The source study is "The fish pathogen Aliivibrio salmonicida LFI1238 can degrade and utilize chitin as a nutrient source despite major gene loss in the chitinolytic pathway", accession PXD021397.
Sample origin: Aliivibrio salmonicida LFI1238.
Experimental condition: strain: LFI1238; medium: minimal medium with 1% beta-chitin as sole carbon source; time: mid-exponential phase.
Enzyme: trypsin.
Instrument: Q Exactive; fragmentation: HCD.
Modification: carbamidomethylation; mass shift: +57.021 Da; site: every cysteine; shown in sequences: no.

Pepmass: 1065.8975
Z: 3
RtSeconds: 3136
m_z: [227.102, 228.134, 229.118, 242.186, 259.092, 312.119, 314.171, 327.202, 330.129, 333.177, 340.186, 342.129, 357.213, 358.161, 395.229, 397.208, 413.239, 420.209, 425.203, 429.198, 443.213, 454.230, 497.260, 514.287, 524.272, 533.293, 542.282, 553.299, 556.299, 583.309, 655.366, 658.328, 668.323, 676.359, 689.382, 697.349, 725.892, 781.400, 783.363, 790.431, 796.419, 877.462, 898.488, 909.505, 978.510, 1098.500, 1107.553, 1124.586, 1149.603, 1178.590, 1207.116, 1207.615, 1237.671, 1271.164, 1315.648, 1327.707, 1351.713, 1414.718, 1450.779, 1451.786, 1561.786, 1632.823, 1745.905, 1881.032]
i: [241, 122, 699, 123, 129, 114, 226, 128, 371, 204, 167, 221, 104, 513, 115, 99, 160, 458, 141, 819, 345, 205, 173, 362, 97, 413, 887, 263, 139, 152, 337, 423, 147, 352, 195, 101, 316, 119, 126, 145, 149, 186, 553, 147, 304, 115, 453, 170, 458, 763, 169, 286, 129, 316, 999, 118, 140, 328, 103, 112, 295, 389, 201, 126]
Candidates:
* VEEALIKDPEINVIAFVHAETSTGVLSDAK, probability 99%
Modified residues: none | Elemental formula: C142H231N35O48 | Calculated mass: 3194.6711 Da | Error: -0.1 ppm | Share of listed intensity explained: 90% | Backbone bonds with an ion: 24 of 29 | Measured neutral mass: 3194.671 Da | Order not fixed by the main ion series: V1-E2, P9-E10, G24-V25, D28-K30
Fragment annotation:
* 227.102 = int. PE
* 228.134 = int. IN
* 229.118 = b2
* 242.186 = int. IK
* 259.092 = int. EE
* 312.119 = int. EEA-H2O
* 314.171 = int. EAL
* 327.202 = int. INV
* 330.129 = int. EEA
* 333.177 = y3
* 340.186 = int. PEI
* 342.129 = int. DPE
* 357.213 = int. IKD
* 358.161 = b3
* 420.209 = y4
* 429.198 = b4
* 443.213 = int. EEAL
* 454.230 = int. PEIN
* 514.287 = a5
* 524.272 = b5-H2O
* 533.293 = y5
* 542.282 = b5
* 553.299 = int. PEINV
* 655.366 = b6
* 658.328 = y13 2+
* 676.359 = b12 2+
* 689.382 = y7
* 725.892 = b13 2+
* 781.400 = y15 2+
* 790.431 = y8
* 877.462 = y9
* 898.488 = b8
* 978.510 = y10
* 1107.553 = y11
* 1124.586 = b10
* 1149.603 = y22 2+
* 1178.590 = y12
* 1207.116 = y23 2+
* 1207.615 = y23 2+ isotope
* 1237.671 = b11
* 1271.164 = y24 2+
* 1315.648 = y13
* 1327.707 = y25 2+
* 1351.713 = b12
* 1414.718 = y14
* 1450.779 = b13
* 1451.786 = b13 isotope
* 1561.786 = y15
* 1632.823 = y16
* 1745.905 = y17
* 1881.032 = b17